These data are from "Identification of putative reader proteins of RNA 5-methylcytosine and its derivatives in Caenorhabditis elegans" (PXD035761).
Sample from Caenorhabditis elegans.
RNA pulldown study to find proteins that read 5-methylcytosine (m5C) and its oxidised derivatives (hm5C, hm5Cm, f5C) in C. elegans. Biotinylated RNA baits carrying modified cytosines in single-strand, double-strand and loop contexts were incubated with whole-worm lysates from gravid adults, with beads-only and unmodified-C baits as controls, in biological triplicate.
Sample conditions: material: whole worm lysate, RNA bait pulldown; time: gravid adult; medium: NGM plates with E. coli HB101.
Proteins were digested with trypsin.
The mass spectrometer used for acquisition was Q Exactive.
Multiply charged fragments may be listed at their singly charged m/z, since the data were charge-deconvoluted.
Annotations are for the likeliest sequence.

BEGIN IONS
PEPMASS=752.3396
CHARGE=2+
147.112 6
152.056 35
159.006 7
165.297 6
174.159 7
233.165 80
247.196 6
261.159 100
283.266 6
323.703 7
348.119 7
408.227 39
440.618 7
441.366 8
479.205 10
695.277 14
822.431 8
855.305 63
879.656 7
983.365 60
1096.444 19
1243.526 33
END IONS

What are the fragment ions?
  479.205 y4
  695.277 y6
  855.305 y7
  983.365 y8
  1096.444 y9
  1243.526 y10
  261.159 b2
  408.227 b3
  233.165 a2

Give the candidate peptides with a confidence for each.
LFFLQC[+57.0215]TN[+0.9840]C[+57.0215]GSR
How sure: highly likely, 95%

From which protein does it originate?
Eukaryotic translation initiation factor 2 subunit 2 (eif-2beta, Q21230), residues 209 to 220.

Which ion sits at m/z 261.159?
The peak at m/z 261.159 belongs to b2, i.e. the first 2 residues (LF), charge 1+.

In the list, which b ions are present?
b2 and b3.

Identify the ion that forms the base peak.
You are looking at b2 at m/z 261.159, which corresponds to the first 2 residues (LF), charge 1+.